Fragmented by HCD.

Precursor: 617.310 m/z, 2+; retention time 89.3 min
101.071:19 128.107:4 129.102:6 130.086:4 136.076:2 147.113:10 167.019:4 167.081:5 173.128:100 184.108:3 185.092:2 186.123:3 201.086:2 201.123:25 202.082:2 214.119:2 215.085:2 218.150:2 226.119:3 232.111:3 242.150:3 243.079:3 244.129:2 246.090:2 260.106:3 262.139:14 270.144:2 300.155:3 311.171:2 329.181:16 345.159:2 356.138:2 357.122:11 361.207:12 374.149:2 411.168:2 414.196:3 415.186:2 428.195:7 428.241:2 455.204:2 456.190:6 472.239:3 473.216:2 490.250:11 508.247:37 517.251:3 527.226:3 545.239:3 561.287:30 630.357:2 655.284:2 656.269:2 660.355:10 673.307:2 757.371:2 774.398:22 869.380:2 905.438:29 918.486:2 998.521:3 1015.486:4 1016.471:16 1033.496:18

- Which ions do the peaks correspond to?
  147.113 (y(1)) | 262.139 (y(2)) | 361.207 (y(3)) | 490.250 (y(4)) | 561.287 (y(5)) | 660.355 (y(6)) | 774.398 (y(7)) | 905.438 (y(8)) | 1033.496 (y(9)) | 517.251 (y(9) 2+) | 201.123 (b(2)) | 329.181 (b(3)) | 129.102 (y(1)-H2O) | 130.086 (y(1)-NH3) | 244.129 (y(2)-H2O) | 472.239 (y(4)-H2O) | 757.371 (y(7)-NH3) | 1015.486 (y(9)-H2O) | 1016.471 (y(9)-NH3) | 508.247 (y(9)-H2O 2+) | 311.171 (b(3)-H2O) | 173.128 (a(2)) | 186.123 (int NV-CO) | 201.086 (int AE) | 214.119 (int NV) | 232.111 (int QM-CO) | 242.150 (int IQ) | 246.090 (int MN) | 260.106 (int QM) | 300.155 (int VAE) | 345.159 (int MNV) | 374.149 (int QMN) | 414.196 (int NVAE) | 473.216 (int QMNV) | 101.071 (Q immonium)

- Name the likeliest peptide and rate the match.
  SIQMNVAEVDK
How sure: 99%